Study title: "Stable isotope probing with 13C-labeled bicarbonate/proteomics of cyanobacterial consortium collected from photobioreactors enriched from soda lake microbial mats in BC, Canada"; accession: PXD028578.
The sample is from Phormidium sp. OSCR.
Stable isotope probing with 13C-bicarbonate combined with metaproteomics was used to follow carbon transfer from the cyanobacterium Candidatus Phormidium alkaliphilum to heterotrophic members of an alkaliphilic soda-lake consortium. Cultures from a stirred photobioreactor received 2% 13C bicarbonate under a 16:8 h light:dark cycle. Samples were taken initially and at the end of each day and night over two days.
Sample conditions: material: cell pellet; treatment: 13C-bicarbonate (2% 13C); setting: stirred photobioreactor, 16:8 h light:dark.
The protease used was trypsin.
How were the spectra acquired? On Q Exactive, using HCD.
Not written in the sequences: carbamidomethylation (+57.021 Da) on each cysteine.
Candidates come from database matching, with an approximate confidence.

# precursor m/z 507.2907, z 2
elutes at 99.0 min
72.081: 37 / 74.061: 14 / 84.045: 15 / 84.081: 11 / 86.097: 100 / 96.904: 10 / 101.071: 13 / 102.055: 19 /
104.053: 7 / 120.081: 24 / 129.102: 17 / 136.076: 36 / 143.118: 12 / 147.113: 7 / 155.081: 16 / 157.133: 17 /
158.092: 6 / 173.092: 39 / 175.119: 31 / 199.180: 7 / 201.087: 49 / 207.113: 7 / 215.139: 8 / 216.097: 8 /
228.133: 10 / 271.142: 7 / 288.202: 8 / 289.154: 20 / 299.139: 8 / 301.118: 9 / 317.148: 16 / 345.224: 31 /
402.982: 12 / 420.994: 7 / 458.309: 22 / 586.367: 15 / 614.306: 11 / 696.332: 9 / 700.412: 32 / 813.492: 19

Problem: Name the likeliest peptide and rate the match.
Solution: AELNQLGLR - 0.99

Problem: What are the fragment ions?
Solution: 86.097 = imm. L/I, 201.087 = b2, 173.092 = a2, 700.412 = y6, 175.119 = y1, 345.224 = y3, 458.309 = y4, 813.492 = y7, 102.055 = imm. E, 586.367 = y5, 84.045 = imm. E-H2O, 101.071 = imm. Q, 228.133 = internal LN, 288.202 = y2, 158.092 = y1-NH3

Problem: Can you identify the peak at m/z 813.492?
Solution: The ion observed at m/z 813.492 is y7. It represents the last 7 residues (LNQLGLR), charge 1+.